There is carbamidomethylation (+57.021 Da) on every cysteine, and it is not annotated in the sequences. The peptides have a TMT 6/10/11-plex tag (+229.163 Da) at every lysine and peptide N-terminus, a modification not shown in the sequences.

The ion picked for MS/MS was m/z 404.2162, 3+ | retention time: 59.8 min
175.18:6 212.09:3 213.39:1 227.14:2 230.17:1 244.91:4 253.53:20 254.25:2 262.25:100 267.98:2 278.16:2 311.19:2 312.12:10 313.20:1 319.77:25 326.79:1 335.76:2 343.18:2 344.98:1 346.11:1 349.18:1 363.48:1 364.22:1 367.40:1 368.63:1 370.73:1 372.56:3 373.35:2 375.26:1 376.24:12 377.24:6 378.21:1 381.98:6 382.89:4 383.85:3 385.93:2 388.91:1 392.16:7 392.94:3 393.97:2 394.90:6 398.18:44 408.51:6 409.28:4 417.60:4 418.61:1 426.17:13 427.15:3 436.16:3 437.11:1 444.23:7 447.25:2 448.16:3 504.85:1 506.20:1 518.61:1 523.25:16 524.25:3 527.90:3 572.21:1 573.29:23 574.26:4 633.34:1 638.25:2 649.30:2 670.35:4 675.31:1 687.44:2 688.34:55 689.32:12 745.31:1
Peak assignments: {"y4^2": 262.25, "y2": 312.12, "y5^2": 319.77, "b1": 343.18, "p-H2O^3": 398.18, "y3": 426.17, "y3+i": 427.15, "b2": 444.23, "y4": 523.25, "y4+i": 524.25, "b3": 573.29, "b3+i": 574.26, "y5": 638.25, "b4-H2O": 670.35, "b4": 688.34, "b4+i": 689.32}
Ranking:
1) LTEDPNHR, 0.99
Molecular formula: C48[13C]4H84N15[15N]O17; Theoretical neutral mass: 1209.6305 Da; Cleavages seen: 6 of 7; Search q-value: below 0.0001

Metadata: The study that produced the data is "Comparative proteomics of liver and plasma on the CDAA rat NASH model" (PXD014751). Origin (species): Rattus norvegicus. Sample details: strain: Han Wistar (RjHan:WI); time: 12 weeks on diet; diet: CDAA and CSAA animals mixed in one TMT plex. Peptides were produced with trypsin as the protease. The instrument was Orbitrap Fusion Lumos, and the fragmentation method was CID. Expect fragment mass errors of up to 0.5 m/z.